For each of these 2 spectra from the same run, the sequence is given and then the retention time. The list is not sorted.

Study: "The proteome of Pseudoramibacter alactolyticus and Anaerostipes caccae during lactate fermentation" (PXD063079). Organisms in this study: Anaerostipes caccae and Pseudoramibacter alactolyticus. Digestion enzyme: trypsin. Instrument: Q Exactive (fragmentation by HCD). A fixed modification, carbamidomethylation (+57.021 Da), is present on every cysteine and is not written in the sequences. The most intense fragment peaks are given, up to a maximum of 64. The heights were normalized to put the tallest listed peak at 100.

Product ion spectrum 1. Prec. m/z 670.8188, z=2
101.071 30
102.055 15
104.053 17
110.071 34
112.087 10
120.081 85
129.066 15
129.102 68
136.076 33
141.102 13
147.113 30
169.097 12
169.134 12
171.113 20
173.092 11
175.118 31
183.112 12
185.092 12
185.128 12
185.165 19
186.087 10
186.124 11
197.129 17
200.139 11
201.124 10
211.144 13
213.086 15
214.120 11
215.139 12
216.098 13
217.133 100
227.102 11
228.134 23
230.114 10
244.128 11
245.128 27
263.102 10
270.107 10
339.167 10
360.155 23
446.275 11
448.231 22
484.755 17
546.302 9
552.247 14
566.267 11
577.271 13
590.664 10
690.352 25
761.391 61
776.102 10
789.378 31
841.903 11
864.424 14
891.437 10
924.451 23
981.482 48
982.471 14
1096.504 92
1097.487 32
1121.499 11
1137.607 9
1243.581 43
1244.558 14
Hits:
* PFDGYALEMAAR 99%
Fragment assignments: y1+ 175.118 | y4+ 448.231 | y5+ 577.271 | y6+ 690.352 | y7+ 761.391 | y8+ 924.451 | y9+ 981.482 | y10+ 1096.504 | y11+ 1243.581 | b2+ 245.128 | b3+ 360.155 | a2+ 217.133 | int(AL) 185.128 | int(FD) 263.102 | imm(E) 102.055 | imm(M) 104.053 | imm(R-NH3) 112.087 | imm(F) 120.081 | imm(Y) 136.076
Elution time: 37.9 minutes

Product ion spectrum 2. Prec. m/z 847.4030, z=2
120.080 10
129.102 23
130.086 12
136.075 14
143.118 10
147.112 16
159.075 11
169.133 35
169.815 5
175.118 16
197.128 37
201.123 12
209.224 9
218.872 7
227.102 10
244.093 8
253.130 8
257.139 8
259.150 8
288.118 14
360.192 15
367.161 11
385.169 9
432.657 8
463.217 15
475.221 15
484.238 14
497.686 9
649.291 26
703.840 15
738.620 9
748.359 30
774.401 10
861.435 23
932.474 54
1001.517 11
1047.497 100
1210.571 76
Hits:
* TGEPVYN(+0.98)AIVWQCR 99%
Fragment assignments: y1+ 175.118 | y4+ 649.291 | y5+ 748.359 | y6+ 861.435 | y7+ 932.474 | y8+ 1047.497 | y9+ 1210.571 | y11++ 703.840 | b2+ 159.075 | b3+ 288.118 | b4+ 385.169 | b5+ 484.238 | b4-H2O+ 367.161 | int(PV-CO) 169.133 | int(PV) 197.128 | int(EP) 227.102 | int(PVY) 360.192 | int(YN(+0.98)AI) 463.217 | imm(Y) 136.075
Elution time: 35.9 minutes